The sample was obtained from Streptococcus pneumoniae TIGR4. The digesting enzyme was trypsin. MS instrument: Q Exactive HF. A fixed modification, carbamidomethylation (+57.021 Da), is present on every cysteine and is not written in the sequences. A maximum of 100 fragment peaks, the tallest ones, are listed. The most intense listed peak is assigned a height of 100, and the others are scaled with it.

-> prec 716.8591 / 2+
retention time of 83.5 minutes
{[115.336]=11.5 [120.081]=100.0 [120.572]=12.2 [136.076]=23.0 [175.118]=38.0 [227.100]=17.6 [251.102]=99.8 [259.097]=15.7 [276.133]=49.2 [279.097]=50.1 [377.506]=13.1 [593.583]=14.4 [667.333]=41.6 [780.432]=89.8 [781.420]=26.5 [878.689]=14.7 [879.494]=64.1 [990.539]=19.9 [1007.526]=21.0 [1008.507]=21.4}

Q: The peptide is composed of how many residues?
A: 11 residues long.

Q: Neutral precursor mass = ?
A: 1431.704 Da, i.e. (m/z − 1.00728) × 2.

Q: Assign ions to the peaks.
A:
m/z 120.081: F immonium
m/z 251.102: a_2
m/z 780.432: y_6
m/z 879.494: y_7
m/z 279.097: b_2
m/z 276.133: internal FQ
m/z 667.333: y_5
m/z 175.118: y_1
m/z 136.076: Y immonium
m/z 990.539: y_8-NH3

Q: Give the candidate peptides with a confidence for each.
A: DYFQVISYLER 0.99

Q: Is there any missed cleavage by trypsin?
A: No.

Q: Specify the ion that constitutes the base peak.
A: m/z 120.081 is assigned as F immonium, that is, the immonium ion of phenylalanine.